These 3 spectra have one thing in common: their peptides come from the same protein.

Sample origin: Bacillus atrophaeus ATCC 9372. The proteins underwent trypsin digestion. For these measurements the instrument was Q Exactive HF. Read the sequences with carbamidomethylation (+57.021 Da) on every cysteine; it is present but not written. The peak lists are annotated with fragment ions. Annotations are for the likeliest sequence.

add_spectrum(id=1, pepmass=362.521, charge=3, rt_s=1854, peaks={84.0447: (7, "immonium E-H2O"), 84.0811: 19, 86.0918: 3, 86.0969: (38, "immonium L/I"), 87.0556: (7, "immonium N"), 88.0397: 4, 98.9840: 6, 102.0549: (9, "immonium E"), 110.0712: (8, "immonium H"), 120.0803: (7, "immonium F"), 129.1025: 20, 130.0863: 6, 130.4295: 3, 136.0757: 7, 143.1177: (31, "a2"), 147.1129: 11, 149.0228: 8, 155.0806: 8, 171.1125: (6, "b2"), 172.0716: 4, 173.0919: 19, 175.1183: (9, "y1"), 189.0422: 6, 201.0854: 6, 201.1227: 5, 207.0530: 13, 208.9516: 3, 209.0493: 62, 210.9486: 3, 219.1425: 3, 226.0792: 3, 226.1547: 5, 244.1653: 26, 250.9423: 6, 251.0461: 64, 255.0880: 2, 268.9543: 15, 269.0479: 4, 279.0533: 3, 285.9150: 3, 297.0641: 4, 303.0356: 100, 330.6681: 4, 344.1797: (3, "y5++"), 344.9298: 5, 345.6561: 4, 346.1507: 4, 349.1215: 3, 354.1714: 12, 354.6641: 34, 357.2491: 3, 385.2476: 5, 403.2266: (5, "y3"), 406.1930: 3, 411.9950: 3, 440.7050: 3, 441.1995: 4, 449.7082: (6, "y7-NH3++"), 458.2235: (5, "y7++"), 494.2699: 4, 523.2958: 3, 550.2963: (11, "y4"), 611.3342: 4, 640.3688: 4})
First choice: GINNHFVER, confident

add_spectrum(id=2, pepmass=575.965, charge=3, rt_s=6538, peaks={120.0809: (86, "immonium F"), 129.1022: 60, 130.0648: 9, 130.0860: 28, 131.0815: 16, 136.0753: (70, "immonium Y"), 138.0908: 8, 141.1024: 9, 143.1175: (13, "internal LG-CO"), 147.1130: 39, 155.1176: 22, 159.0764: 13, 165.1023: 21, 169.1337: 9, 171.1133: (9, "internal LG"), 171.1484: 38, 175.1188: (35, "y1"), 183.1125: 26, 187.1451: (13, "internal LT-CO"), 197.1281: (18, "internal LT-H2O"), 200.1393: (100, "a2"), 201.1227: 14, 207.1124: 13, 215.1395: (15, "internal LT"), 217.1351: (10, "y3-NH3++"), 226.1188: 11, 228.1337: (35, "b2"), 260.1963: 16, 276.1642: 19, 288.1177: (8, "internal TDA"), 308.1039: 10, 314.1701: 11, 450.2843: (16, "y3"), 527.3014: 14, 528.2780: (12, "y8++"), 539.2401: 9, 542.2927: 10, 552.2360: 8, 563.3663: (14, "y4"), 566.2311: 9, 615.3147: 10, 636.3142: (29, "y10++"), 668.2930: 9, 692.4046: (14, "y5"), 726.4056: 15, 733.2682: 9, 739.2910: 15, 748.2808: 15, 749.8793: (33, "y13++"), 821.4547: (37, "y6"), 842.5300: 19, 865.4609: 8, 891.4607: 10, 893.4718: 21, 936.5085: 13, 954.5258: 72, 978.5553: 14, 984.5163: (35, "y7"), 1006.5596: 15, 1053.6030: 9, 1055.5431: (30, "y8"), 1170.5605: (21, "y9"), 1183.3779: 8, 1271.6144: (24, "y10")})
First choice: NLGGLTDAYEEIFKR, confident

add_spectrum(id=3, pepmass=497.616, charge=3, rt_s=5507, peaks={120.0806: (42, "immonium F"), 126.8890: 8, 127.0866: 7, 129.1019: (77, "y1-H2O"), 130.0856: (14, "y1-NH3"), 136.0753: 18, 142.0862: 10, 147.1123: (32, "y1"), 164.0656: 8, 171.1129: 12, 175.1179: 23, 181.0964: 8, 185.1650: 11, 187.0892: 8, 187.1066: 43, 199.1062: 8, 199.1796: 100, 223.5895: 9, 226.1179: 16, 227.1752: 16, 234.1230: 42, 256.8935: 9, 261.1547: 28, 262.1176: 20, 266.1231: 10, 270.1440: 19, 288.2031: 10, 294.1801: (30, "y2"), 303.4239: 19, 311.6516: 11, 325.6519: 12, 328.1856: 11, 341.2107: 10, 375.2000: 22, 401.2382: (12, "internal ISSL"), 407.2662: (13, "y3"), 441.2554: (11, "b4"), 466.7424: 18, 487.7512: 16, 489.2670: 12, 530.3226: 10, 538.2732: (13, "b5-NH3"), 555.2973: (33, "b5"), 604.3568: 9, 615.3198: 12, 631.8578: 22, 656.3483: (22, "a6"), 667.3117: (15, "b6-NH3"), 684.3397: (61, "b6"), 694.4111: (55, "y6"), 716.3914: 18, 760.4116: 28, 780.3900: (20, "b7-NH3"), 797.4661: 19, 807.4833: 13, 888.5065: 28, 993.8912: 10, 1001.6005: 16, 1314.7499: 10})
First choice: GRLNNEISSLIFK, confident

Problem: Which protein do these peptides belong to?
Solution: Phosphoribosylaminoimidazole-succinocarboxamide synthase (purC, A0ABM5LTP0).

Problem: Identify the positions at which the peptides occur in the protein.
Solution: GRLNNEISSLIFK (49-61), GINNHFVER (67-75), NLGGLTDAYEEIFKR (220-234).

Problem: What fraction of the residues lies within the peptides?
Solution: 37 of 238 residues (16%).